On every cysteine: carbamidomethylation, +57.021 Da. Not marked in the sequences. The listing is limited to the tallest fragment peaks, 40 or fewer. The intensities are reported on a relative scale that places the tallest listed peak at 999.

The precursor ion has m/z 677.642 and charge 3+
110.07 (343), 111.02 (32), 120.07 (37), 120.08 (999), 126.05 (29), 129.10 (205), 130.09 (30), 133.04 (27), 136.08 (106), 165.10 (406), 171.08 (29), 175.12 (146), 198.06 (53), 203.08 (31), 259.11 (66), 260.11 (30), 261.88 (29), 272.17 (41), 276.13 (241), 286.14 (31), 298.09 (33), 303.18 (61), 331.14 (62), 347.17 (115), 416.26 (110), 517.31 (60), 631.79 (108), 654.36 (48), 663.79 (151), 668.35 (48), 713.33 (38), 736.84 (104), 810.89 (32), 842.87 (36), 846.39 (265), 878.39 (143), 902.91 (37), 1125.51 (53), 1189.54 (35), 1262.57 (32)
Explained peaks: immonium H (110.07); immonium F (120.08); immonium C(cam) (133.04); y1 (175.12); int. AM (203.08); b2-NH3 (259.11); int. MQ (260.11); b2 (276.13); int. HC (298.09); y3 (303.18); int. QAM (331.14); b3 (347.17); y4 (416.26); y5 (517.31); y11-CH4SO++ (631.79); y6 (654.36); y11++ (663.79); y12++ (713.33); y14++ (842.87); y15-CH4SO++ (846.39); y15++ (878.39); y10-CH4SO (1125.51); y11-CH4SO (1262.57)
ID: FQAMQVHCNNM(+15.99)HTLGAR (confidence 99%)
Modifications: oxidation on M11
Calculated mass: 2029.9033 Da
Explained intensity: 71%
Cleavages seen: 9 of 16
Stretches of unproven order: F1-Q2, M4-Q5, H7-M11, G15-A16

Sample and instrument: Organism: Homo sapiens. Sample conditions: material: urine; clinical group: healthy; extract: protein fraction (ultrafiltration retentate, digested); fraction: fraction 7-9; method: LC-MS/MS, Q Exactive. Dissociation method: HCD.